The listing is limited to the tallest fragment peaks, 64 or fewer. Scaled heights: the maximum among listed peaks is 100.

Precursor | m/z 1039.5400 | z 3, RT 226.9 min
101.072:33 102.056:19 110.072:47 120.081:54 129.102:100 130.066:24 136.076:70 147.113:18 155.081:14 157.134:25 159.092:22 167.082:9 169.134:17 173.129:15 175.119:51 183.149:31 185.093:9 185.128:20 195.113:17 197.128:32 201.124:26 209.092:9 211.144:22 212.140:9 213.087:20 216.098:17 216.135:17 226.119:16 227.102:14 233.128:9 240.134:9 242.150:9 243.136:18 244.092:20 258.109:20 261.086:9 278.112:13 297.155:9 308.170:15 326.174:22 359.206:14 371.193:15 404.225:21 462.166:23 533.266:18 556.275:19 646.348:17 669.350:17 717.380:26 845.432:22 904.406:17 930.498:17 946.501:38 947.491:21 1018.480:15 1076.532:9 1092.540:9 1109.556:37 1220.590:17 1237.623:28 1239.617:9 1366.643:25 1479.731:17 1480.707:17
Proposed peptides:
1) KSQPDLPISKIDQWLEQYTQAIETAGR at M+1 [90%]
Modified residues: none
Calculated mass: 3114.5986 Da
Explained intensity: 40%
Precursor neutral mass: 3115.598 Da (M+1 peak)
Order taken from the database: K1-S2, Q3-D5, P7-W14, T24-G26
Peak identities: 175.12 -> y1, 404.23 -> y4, 533.27 -> y5, 646.35 -> y6, 717.38 -> y7, 845.43 -> y8, 946.50 -> y9, 1109.56 -> y10, 1237.62 -> y11, 1366.64 -> y12, 1479.73 -> y13, 216.14 -> b2, 556.28 -> b5, 669.35 -> b6, 1092.54 -> y10-NH3, 1220.59 -> y11-NH3, 326.17 -> b6-H2O²⁺, 371.19 -> int(LEQ), 101.07 -> Imm-Q, 102.06 -> Imm-E, 136.08 -> Imm-Y, 159.09 -> Imm-W

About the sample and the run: Organism(s): Homo sapiens. Experimental condition: material: peripheral blood mononuclear cells; treatment: inflammatory stimulation; extract: cytoplasmic protein fraction; method: Q Exactive, shotgun LC-MS/MS. The proteins had been digested by trypsin. Fragmentation used: HCD.